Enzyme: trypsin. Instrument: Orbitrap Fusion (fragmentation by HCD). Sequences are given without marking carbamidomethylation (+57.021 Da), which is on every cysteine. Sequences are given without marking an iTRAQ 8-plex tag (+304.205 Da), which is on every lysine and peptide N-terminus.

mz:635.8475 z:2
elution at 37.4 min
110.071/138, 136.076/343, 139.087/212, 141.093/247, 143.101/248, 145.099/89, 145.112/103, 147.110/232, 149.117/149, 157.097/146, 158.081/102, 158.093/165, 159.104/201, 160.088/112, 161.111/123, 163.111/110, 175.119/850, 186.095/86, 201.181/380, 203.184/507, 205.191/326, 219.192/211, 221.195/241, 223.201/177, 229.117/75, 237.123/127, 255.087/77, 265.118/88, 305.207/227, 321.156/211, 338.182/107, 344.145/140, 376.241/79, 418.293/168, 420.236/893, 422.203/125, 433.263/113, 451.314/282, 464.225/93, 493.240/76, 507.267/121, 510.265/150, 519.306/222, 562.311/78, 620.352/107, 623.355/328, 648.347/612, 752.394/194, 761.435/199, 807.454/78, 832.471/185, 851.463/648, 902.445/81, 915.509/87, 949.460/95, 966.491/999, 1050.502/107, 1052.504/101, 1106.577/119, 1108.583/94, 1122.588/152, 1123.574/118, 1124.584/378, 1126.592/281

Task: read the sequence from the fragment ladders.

The precursor has m/z 635.8475 and charge 2+, which gives a neutral mass of 1269.680 Da.

y ladder, read from the C-terminal end, beginning with water plus a proton (19.018):
y1 175.119: +156.101 = R
y2 338.182: +163.063 = Y
y4 510.265: +172.083 = a gap, perhaps A + T
y5 623.355: +113.090 = L/I
y6 752.394: +129.039 = E
y7 851.463: +99.069 = V
What is left from the last y ion to MH+: 419.22 = D with the terminal +304.21

b fragments, read from the N-terminus, starting with one proton (1.007):
b1 420.236: +419.229 = D with the terminal +304.21
b2 519.306: +99.070 = V
b3 648.347: +129.041 = E
b4 761.435: +113.088 = L/I
b5 832.471: +71.036 = A
Delta mass, final b ion to full peptide (MH+ minus water): 420.21 = a stretch of undetermined residues

Across the two ladders, b 832.471 to the complement of y 338.182: 101.04 = T

We match the spectrum to DVEIATYR, calculated mass 1269.687 Da. The masses do not tell L from I, so that choice is not read from the ladders.

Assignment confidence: 99%
Peaks accounted for: Y immonium at 136.076 | y1-NH3 at 158.093 | y1 at 175.119 | y2-NH3 at 321.156 | y2 at 338.182 | b1 at 420.236 | y3-NH3 at 422.203 | y4-NH3 at 493.240 | y4 at 510.265 | b2 at 519.306 | a3 at 620.352 | y5 at 623.355 | b3 at 648.347 | y6 at 752.394 | b4 at 761.435 | b5 at 832.471 | y7 at 851.463 | b6-H2O at 915.509